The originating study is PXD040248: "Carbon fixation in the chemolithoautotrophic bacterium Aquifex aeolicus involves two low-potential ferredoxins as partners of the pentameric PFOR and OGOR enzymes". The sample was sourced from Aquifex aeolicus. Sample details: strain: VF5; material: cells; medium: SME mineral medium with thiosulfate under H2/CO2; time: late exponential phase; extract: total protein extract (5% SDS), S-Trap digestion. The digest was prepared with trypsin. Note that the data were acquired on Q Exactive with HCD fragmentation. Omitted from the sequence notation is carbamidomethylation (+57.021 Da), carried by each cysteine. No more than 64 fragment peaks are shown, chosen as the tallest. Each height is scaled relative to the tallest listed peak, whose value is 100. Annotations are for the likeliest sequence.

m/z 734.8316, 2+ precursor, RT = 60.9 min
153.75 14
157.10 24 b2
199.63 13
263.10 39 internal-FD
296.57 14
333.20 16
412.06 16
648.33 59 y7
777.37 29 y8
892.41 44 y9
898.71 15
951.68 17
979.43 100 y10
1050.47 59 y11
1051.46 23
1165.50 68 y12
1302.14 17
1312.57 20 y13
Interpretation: GVFDASDEGATSNAK, 99%
PTMs: none; Molecular formula: C60H93N17O26; Backbone bonds with an ion: 7 of 14; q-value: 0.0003; Protein: Porin (aq_1862, O67714); Location: 190-204; Species: Aquifex aeolicus; Measured neutral mass: 1467.649 Da; Order not shown by the fragments: G1-V2, G9-K15